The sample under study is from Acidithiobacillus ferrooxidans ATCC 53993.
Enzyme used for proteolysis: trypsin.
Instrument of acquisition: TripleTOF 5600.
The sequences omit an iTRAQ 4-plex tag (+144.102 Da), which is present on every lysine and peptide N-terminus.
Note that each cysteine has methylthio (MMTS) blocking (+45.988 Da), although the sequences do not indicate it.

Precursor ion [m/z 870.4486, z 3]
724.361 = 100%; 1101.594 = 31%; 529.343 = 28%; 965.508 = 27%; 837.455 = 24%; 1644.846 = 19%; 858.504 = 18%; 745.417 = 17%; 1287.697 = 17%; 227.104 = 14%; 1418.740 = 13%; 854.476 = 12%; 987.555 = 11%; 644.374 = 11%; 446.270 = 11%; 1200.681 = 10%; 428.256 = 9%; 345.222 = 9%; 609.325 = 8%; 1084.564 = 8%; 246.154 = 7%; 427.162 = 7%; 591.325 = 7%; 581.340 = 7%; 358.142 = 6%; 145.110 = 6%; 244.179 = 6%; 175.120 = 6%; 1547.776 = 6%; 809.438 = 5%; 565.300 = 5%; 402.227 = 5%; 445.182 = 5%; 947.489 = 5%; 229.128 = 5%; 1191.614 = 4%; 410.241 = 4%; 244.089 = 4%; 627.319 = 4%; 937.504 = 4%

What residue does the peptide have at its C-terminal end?
It is arginine (R).

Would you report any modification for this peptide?
None to report.

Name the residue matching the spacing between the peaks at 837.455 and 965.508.
The step is 128.053; glutamine (Q) has residue mass 128.059 and matches it.

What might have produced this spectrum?
VTTYDLQPEMSVNELTDALVAR
Conf.: 99%

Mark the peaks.
145.11 is tag ion | 175.12 is y1 | 227.10 is internal-PE | 229.13 is y2-NH3 | 244.18 is b1 | 246.15 is y2 | 345.22 is b2 | 358.14 is internal-PEM | 428.26 is b3-H2O | 446.27 is b3 | 529.34 is y5 | 581.34 is a4 | 591.33 is b4-H2O | 609.33 is b4 | 644.37 is y6 | 724.36 is b5 | 745.42 is y7 | 837.46 is b6 | 858.50 is y8 | 947.49 is b7-H2O | 965.51 is b7 | 987.56 is y9 | 1084.56 is y10-NH3 | 1101.59 is y10 | 1191.61 is b9 | 1200.68 is y11 | 1287.70 is y12 | 1418.74 is y13 | 1547.78 is y14 | 1644.85 is y15

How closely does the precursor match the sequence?
The computed m/z is 870.4465; the error is therefore +2.4 ppm.

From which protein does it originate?
2,3-bisphosphoglycerate-independent phosphoglycerate mutase (gpmI, A0A2W1K702), residues 361 to 382.